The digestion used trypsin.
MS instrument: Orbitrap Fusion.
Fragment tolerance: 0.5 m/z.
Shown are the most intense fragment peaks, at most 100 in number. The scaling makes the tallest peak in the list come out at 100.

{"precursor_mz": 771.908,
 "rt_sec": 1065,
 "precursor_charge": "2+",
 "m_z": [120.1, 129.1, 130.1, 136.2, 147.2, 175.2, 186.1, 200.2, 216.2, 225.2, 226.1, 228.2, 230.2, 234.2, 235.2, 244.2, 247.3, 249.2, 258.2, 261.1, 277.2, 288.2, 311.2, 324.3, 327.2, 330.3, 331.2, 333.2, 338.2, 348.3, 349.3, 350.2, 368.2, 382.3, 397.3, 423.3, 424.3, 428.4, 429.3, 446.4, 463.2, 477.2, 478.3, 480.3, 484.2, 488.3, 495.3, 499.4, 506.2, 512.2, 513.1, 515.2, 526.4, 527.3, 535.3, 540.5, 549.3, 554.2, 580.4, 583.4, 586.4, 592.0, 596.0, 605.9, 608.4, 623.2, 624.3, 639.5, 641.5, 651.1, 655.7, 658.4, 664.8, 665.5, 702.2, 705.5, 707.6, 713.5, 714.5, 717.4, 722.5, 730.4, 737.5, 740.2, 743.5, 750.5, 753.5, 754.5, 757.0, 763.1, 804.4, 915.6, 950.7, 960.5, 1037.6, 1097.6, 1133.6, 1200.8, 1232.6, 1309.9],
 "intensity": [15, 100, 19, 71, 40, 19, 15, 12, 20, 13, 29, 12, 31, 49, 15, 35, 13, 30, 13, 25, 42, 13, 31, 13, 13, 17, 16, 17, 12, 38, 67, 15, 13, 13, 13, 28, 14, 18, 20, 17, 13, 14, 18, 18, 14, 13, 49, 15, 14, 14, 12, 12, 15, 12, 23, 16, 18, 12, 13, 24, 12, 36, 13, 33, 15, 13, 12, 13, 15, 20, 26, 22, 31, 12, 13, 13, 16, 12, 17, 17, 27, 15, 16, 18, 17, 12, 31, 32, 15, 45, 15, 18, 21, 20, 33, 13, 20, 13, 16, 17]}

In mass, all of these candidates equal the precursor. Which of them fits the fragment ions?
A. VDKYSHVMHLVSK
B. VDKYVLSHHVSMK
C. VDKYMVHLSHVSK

A
Matched fragment ions of the b and y series: 20 for A, 7 for B and 12 for C.

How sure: confident, 99%
Annotated peaks:
129.1: y1-H2O
136.2: imm Y
147.2: y1
216.2: y2-H2O
234.2: y2
333.2: y3
429.3: y4-NH3
446.4: y4
478.3: a4
488.3: b4-H2O
506.2: b4
583.4: y5
605.9: b10++
664.8: y11++
714.5: y6
722.5: y12++
730.4: b6
763.1: precursor-H2O++
950.7: y8
960.5: b8
1037.6: y9
1097.6: b9
1200.8: y10
1309.9: b11